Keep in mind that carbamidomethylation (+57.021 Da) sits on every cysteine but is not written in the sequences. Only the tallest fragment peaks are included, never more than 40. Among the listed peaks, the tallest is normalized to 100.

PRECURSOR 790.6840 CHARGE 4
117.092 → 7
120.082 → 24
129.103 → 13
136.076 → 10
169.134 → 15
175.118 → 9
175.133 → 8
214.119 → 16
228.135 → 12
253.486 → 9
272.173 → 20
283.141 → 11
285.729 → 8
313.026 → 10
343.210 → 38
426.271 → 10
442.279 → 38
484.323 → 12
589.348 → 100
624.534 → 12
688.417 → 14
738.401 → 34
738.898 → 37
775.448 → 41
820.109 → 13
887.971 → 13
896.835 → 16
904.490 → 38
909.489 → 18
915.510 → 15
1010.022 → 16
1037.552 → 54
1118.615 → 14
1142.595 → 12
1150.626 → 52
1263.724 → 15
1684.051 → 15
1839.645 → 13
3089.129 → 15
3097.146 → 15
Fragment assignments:
* 120.082 = F immonium
* 136.076 = Y immonium
* 175.118 = y1+
* 214.119 = internal-VN
* 272.173 = y2+
* 343.210 = y3+
* 426.271 = internal-LVNV
* 442.279 = y4+
* 484.323 = b4+
* 589.348 = y5+
* 688.417 = y6+
* 775.448 = y7+
* 904.490 = y8+
* 909.489 = b7+
* 1037.552 = b8+
* 1118.615 = y10+
* 1150.626 = b9+
* 1263.724 = b10+
Possible identities:
  TRIIYFDQILVNVGNFFTLESVFVAPR picked at isotope +1, probability 0.90
Modifications: none
Elemental formula: C150H228N36O39
Monoisotopic mass: 3157.6964 Da
Share of listed intensity explained: 62%
Protein: Cerebellin-4 (CBLN4, Q9NTU7)
Position in protein: 90-116
Taxon: Homo sapiens
Residues the ladder does not order: T1-I4, Y5-D7, V11-F17, T18-L19

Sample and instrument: The sample under study is from Homo sapiens. The peptides result from digestion with trypsin. Dissociation method: HCD.